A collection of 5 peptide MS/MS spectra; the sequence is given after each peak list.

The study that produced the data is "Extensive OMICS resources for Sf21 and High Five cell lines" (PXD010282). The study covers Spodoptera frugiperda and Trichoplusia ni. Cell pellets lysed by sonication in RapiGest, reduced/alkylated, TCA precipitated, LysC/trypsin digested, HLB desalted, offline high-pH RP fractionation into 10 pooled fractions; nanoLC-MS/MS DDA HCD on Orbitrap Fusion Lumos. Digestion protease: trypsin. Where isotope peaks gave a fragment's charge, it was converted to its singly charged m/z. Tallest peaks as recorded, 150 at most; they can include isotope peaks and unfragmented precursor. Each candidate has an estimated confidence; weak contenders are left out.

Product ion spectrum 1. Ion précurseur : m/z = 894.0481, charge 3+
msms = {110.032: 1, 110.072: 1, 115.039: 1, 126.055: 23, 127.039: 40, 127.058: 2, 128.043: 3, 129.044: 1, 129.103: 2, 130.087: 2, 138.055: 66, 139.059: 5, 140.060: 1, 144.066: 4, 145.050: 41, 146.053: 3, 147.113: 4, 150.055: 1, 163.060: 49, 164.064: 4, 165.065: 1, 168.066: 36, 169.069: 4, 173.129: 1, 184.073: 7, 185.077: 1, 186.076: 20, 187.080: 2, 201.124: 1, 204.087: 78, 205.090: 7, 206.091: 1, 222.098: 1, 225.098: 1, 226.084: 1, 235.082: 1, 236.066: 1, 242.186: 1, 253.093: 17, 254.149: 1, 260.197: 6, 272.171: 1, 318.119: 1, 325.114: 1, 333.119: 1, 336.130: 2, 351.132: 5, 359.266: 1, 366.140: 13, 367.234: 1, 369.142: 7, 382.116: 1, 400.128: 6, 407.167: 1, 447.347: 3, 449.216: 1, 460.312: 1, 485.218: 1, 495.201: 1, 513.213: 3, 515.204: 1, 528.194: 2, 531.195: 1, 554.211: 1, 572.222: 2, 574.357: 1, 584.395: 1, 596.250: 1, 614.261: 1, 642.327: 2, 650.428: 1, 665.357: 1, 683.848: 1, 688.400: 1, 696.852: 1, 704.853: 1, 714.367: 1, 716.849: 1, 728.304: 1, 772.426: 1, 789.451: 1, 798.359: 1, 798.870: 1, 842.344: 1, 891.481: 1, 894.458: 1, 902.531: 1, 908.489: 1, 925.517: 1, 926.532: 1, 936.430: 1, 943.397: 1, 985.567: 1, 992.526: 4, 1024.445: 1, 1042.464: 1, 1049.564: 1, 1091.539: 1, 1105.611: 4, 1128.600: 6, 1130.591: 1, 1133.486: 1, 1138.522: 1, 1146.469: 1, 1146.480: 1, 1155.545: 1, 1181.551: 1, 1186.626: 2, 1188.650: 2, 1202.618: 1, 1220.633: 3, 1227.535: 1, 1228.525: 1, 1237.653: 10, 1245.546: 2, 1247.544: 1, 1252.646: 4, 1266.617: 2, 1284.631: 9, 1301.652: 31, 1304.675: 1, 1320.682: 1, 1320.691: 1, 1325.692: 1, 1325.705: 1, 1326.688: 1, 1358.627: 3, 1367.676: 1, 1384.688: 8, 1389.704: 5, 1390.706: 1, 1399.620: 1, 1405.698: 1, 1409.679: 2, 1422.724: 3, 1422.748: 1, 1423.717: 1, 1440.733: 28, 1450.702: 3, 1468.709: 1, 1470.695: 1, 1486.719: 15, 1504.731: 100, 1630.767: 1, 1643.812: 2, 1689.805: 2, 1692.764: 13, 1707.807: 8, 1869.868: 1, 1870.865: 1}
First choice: DHM(+15.99)ITN(+1378.48)NTVLK - 0.90
Theoretical neutral mass: 2679.1202 Da
Explained intensity: 54%
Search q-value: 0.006
Observed mass: 2679.122 Da
Residues the ladder does not order: N7-V9
Annotated peaks: Y1 = 1504.731, oxonium HexNAc = 204.087, oxonium HexNAc fragment = 138.055, oxonium HexNAc-2H2O = 168.066, Y0 = 1301.652, oxonium HexNAc-H2O = 186.076, b2 = 253.093, oxonium HexHexNAc = 366.140, Y2 = 1707.807, oxonium HexNAc isotope = 205.090, y2 = 260.197, b3 = 400.128, oxonium HexNAc fragment isotope = 139.059, oxonium HexNAc fragment = 144.066, y1 = 147.113, oxonium HexNAc-2H2O isotope = 169.069, b4 = 513.213, y1-H2O = 129.103, b3-CH4SO = 336.130, oxonium Hex2HexNAc = 528.194, oxonium HexNAc-H2O isotope = 187.080, y1-NH3 = 130.087, y10 = 1186.626, Y3 = 1869.868, b5 = 614.261, b10 = 1155.545, b9-H2O = 1024.445, a2 = 225.098, y7 = 789.451, y9 = 1049.564, oxonium HexNAc 2nd isotope = 206.091, H immonium = 110.072, b9 = 1042.464, y5 = 574.357, y9-CH4SO = 985.567, y2-H2O = 242.186, internal-TV-CO = 173.129, oxonium HexNAc fragment 2nd isotope = 140.060, Y3 isotope = 1870.865, internal-TV = 201.124, b4-CH4SO = 449.216, a4 = 485.218

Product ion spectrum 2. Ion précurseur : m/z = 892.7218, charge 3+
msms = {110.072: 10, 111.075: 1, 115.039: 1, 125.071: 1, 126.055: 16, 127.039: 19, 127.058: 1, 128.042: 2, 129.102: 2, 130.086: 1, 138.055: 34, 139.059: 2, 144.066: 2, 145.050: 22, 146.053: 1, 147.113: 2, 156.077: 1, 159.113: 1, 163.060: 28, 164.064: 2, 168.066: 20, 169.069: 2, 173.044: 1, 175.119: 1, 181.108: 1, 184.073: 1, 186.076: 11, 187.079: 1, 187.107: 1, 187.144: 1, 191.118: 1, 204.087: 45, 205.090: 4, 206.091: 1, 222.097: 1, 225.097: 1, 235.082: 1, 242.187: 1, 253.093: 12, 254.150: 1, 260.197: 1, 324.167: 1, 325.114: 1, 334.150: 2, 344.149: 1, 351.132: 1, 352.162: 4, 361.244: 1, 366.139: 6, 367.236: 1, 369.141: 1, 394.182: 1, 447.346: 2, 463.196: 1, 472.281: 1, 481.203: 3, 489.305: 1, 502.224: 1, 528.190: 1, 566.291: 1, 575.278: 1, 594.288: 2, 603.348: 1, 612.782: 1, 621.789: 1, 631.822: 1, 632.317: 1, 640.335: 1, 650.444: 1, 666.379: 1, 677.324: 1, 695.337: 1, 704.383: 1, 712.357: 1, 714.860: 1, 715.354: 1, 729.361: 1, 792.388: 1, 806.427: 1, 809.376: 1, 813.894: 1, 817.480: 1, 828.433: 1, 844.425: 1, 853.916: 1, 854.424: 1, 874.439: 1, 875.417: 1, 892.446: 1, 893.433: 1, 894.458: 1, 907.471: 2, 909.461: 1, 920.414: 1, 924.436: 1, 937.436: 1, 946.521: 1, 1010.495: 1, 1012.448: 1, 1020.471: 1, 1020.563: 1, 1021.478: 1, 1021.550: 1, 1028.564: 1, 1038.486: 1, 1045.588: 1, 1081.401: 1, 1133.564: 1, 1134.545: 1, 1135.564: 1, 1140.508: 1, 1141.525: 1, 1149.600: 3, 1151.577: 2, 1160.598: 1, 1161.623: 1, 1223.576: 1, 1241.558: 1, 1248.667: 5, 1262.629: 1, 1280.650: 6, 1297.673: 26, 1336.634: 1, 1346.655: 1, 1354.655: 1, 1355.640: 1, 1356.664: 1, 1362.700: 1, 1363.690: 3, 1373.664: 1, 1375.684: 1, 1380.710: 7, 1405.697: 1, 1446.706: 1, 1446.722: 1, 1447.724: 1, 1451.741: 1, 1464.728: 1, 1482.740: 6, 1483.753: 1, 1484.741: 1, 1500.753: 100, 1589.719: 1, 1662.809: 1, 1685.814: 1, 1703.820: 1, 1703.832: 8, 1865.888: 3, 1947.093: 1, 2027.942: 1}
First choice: HDVELTN(+1378.48)QTLK - 0.90
Theoretical neutral mass: 2675.1431 Da
Explained intensity: 66%
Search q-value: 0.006
Observed mass: 2675.144 Da
Residues the ladder does not order: H1-D2, N7-Q8
Annotated peaks: Y1 = 1500.753, oxonium HexNAc = 204.087, oxonium HexNAc fragment = 138.055, Y0 = 1297.673, oxonium HexNAc-2H2O = 168.066, b2 = 253.093, oxonium HexNAc-H2O = 186.076, H immonium = 110.072, Y2 = 1703.832, oxonium HexHexNAc = 366.139, oxonium HexNAc isotope = 205.090, b3 = 352.162, b4 = 481.203, Y3 = 1865.888, b5 = 594.288, oxonium HexNAc fragment isotope = 139.059, oxonium HexNAc fragment = 144.066, y1 = 147.113, b3-H2O = 334.150, y1-H2O = 129.102, b10 = 1151.577, oxonium HexNAc-2H2O isotope = 169.069, y2 = 260.197, y9 = 1045.588, b8 = 937.436, b6 = 695.337, y1-NH3 = 130.086, y3 = 361.244, oxonium HexNAc-H2O isotope = 187.079, oxonium HexNAc 2nd isotope = 206.091, H immonium isotope = 111.075, a5 = 566.291, y2-H2O = 242.187

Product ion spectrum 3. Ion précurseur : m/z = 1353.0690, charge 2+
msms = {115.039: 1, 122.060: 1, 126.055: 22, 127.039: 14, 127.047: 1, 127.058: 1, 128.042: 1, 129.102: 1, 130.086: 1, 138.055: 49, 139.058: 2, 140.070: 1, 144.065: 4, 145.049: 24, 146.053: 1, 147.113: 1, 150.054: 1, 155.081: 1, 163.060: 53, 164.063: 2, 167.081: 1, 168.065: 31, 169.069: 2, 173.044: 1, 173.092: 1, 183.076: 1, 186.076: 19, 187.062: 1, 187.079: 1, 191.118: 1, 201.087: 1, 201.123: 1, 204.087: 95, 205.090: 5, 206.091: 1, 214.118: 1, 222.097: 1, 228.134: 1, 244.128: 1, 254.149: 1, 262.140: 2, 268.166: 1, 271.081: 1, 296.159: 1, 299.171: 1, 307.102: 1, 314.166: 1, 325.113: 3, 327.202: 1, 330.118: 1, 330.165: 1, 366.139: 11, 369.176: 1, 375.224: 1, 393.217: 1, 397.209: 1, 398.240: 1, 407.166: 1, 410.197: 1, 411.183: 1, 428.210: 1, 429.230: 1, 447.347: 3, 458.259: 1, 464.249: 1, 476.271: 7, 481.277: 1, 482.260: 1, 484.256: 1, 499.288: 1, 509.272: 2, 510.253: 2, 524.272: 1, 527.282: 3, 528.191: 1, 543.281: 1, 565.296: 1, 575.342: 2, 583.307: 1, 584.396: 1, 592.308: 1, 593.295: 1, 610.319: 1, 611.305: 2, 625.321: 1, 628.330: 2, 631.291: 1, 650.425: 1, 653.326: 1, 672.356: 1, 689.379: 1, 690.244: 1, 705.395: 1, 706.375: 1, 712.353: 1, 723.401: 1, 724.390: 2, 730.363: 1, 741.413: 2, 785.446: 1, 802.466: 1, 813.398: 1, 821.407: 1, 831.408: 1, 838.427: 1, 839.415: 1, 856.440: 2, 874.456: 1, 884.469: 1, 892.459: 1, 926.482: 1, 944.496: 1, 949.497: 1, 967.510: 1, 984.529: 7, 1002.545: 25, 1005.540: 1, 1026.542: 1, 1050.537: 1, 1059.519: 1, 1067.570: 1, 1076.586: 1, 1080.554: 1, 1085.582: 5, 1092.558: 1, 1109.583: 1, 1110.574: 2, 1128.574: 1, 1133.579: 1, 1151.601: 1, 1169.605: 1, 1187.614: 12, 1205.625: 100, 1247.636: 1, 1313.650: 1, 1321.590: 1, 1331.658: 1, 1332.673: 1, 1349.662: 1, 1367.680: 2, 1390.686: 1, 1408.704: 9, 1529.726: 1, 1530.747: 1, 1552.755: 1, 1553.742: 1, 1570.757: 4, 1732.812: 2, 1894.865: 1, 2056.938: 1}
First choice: EALN(+1702.58)VTLDK - 0.90
Theoretical neutral mass: 2704.1207 Da
Explained intensity: 67%
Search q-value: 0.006
Observed mass: 2704.123 Da
Residues the ladder does not order: E1-L3
Annotated peaks: Y1 = 1205.625, oxonium HexNAc = 204.087, oxonium HexNAc fragment = 138.055, oxonium HexNAc-2H2O = 168.065, Y0 = 1002.545, oxonium HexNAc-H2O = 186.076, oxonium HexHexNAc = 366.139, Y2 = 1408.704, y4 = 476.271, oxonium HexNAc isotope = 205.090, Y3 = 1570.757, oxonium HexNAc fragment = 144.065, b5 = 527.282, oxonium HexNAc fragment isotope = 139.058, y5 = 575.342, y2 = 262.140, b7-NH3 = 724.390, b5-NH3 = 510.253, b5-H2O = 509.272, oxonium HexNAc-2H2O isotope = 169.069, b8 = 856.440, b6-NH3 = 611.305, b6 = 628.330, b7 = 741.413, Y4 = 1732.812, oxonium Hex2HexNAc = 528.191, b6-H2O = 610.319, b7-H2O = 723.401, y3 = 375.224, oxonium HexNAc-H2O isotope = 187.079, y6 = 689.379, internal-LN = 228.134, a5 = 499.288, internal-NV = 214.118, y1-H2O = 129.102, oxonium HexNAc 2nd isotope = 206.091, internal-ALNV = 398.240, y2-H2O = 244.128, y4-H2O = 458.259, internal-LNV = 327.202, internal-TLD = 330.165, internal-ALN = 299.171, internal-VT = 201.123

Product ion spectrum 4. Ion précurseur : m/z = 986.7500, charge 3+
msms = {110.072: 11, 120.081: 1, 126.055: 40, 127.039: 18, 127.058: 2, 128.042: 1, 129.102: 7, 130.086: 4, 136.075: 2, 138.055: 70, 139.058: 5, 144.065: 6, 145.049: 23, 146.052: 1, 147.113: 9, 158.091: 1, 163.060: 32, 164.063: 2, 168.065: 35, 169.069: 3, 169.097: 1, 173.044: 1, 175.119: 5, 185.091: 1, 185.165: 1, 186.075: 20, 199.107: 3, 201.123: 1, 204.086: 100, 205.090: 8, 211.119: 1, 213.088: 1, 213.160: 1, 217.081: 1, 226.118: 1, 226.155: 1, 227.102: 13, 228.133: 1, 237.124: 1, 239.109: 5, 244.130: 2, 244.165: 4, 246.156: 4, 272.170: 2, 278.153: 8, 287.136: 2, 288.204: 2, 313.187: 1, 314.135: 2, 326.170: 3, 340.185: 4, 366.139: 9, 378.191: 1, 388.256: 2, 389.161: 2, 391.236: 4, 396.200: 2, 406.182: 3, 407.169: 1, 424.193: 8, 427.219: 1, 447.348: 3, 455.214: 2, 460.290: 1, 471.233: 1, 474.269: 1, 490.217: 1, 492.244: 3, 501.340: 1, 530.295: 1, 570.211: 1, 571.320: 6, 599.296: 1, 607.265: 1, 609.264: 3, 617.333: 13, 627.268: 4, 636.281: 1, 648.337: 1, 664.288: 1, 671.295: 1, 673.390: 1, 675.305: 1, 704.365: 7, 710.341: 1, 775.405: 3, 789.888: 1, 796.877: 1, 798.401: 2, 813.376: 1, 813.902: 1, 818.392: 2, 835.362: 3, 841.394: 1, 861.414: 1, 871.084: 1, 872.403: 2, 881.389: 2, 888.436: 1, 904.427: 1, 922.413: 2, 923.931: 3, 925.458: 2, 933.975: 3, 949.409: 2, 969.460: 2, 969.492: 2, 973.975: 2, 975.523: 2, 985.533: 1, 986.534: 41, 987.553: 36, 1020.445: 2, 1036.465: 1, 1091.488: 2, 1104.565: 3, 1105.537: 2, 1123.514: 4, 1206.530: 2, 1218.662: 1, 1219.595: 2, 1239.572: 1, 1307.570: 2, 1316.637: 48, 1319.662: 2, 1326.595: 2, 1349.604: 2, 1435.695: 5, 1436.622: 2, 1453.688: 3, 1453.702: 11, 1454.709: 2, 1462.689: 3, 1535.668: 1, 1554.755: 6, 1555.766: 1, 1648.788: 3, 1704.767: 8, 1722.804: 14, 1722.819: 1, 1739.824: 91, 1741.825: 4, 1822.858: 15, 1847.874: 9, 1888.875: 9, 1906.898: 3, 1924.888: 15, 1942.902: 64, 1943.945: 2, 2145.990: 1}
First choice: NATHPDESLASPELMK carrying about 1216 Da of N-glycan of unsettled composition, taking the precursor as the M+2 isotope peak - 0.90
Observed mass: 2957.228 Da
Annotated peaks: oxonium HexNAc = 204.086, Y0 = 1739.824, oxonium HexNAc fragment = 138.055, Y1 = 1942.902, y12 = 1316.637, oxonium HexNAc-2H2O = 168.065, oxonium HexNAc-H2O = 186.075, y5 = 617.333, internal-PE = 227.102, H immonium = 110.072, y13 = 1453.702, oxonium HexHexNAc = 366.139, y1 = 147.113, oxonium HexNAc isotope = 205.090, b4 = 424.193, y2 = 278.153, y1-H2O = 129.102, y6 = 704.365, oxonium HexNAc fragment = 144.065, y14 = 1554.755, oxonium HexNAc fragment isotope = 139.058, y13-H2O = 1435.695, y3 = 391.236, internal-PEL = 340.185, b11 = 1123.514, y1-NH3 = 130.086, b14 = 1462.689, b4-H2O = 406.182, y7 = 775.405, internal-PE-CO = 199.107, oxonium HexNAc-2H2O isotope = 169.069, y10 = 1104.565, y13 isotope = 1454.709, b3 = 287.136, a4 = 396.200, y9 = 975.523, internal-SPE = 314.135, b13 = 1349.604, y11 = 1219.595, Y2 = 2145.990, b10 = 1036.465, internal-SPEL = 427.219, internal-ES = 217.081, internal-SP = 185.091, y14 isotope = 1555.766, internal-PD = 213.088, internal-SL = 201.123

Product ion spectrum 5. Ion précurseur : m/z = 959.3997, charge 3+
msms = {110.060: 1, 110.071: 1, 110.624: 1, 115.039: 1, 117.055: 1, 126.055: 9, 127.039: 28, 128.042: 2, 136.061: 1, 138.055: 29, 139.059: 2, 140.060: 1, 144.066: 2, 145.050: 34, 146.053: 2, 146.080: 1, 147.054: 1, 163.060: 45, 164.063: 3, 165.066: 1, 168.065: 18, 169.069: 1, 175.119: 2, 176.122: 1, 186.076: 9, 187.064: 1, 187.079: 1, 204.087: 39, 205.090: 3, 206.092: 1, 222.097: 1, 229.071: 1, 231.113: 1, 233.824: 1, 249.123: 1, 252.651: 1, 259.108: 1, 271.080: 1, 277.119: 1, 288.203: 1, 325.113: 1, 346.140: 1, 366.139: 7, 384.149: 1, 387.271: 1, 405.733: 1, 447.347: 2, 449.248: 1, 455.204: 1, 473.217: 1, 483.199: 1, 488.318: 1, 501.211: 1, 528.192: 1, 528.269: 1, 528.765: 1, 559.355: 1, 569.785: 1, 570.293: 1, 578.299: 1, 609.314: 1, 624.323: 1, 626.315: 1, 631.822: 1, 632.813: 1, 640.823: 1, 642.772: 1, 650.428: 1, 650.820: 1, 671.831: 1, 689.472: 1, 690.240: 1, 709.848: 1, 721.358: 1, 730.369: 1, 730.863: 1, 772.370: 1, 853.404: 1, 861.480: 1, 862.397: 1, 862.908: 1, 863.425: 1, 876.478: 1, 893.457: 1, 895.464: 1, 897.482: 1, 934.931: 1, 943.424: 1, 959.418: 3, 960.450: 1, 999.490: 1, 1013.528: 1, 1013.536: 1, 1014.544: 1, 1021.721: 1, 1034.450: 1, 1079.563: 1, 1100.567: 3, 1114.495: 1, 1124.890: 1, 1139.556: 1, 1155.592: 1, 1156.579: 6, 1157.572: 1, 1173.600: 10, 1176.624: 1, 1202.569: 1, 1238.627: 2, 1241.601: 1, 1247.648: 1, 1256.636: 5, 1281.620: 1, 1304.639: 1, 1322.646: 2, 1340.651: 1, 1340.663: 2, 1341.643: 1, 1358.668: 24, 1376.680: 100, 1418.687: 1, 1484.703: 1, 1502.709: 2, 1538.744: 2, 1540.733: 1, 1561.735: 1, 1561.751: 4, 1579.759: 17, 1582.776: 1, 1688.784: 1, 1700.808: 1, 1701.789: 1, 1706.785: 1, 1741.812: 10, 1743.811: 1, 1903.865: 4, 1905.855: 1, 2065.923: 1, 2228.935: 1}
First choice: EFSHN(+1702.58)ATVLR - 0.90
Theoretical neutral mass: 2875.1752 Da
Explained intensity: 56%
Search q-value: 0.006
Observed mass: 2875.177 Da
Residues the ladder does not order: E1-N5, A6-V8
Annotated peaks: Y1 = 1376.680, oxonium HexNAc = 204.087, oxonium HexNAc fragment = 138.055, oxonium HexNAc-2H2O = 168.065, Y2 = 1579.759, Y0 = 1173.600, Y3 = 1741.812, oxonium HexNAc-H2O = 186.076, oxonium HexHexNAc = 366.139, Y4 = 1903.865, oxonium HexNAc isotope = 205.090, y1 = 175.119, oxonium HexNAc fragment isotope = 139.059, oxonium HexNAc fragment = 144.066, oxonium HexNAc-2H2O isotope = 169.069, Y5 = 2065.923, oxonium Hex2HexNAc = 528.192, y5 = 559.355, y2 = 288.203, oxonium HexNAc-H2O isotope = 187.079, oxonium HexNAc 2nd isotope = 206.092, y1 isotope = 176.122, oxonium HexNAc fragment 2nd isotope = 140.060